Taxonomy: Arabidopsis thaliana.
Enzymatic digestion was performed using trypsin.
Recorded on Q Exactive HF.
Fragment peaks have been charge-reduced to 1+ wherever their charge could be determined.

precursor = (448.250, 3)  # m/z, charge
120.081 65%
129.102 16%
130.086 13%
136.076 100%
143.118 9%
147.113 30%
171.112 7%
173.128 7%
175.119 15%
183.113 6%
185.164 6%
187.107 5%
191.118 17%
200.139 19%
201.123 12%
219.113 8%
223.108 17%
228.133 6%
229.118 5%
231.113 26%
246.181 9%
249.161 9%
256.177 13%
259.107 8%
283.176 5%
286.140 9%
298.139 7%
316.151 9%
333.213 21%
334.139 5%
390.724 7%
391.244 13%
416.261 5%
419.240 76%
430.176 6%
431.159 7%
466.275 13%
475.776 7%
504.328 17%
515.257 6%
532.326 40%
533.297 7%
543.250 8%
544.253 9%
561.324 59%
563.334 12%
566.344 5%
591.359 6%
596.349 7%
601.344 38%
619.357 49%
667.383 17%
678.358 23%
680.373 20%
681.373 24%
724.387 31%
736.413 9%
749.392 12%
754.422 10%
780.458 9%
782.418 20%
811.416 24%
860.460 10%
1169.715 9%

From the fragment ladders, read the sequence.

For precursor m/z 448.250 and charge 3+: neutral mass 1341.728 Da.

Beginning at water plus a proton (19.018), read the y ions from the C-terminus:
y1 147.113: +128.095 = K
y2 246.181: +99.068 = V
y3 333.213: +87.032 = S
y5 561.324: +228.111 = tentatively D + L/I, or E + V, or M + P, order unknown
y6 724.387: +163.063 = Y
y7 811.416: +87.029 = S
End of the y ladder to MH+: 531.32 = an open gap

b series | from N-terminus | start H+ (1.007):
b2 256.177: +255.170 = tentatively R + V, order unknown
b3 419.240: +163.063 = Y
b4 532.326: +113.086 = L/I
b5 619.357: +87.031 = S
b6 782.418: +163.061 = Y

From these steps alone: [255.170 Da]YLSY[228.111 Da]SVK. Leu and Ile weigh the same, so both are written L.

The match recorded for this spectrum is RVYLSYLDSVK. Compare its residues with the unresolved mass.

255.170 = RV (calculated 255.170)
228.111 = LD (calculated 228.111)
Peptide mass: 1341.729 Da (calculated).

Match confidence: 0.99
Peak labels: [(120.081, "b2-NH3++"), (129.102, "y1-H2O+"), (130.086, "y1-NH3+"), (136.076, "Y immonium"), (147.113, "y1+"), (173.128, "int. LS-CO"), (183.113, "int. LS-H2O"), (187.107, "int. SV"), (201.123, "int. LS"), (229.118, "int. LD"), (246.181, "y2+"), (256.177, "b2+"), (298.139, "int. LDS-H2O"), (316.151, "int. LDS"), (333.213, "y3+"), (391.244, "a3+"), (419.240, "b3+"), (504.328, "a4+"), (532.326, "b4+"), (561.324, "y5+"), (591.359, "a5+"), (601.344, "b5-H2O+"), (619.357, "b5+"), (724.387, "y6+"), (754.422, "a6+"), (782.418, "b6+"), (811.416, "y7+")]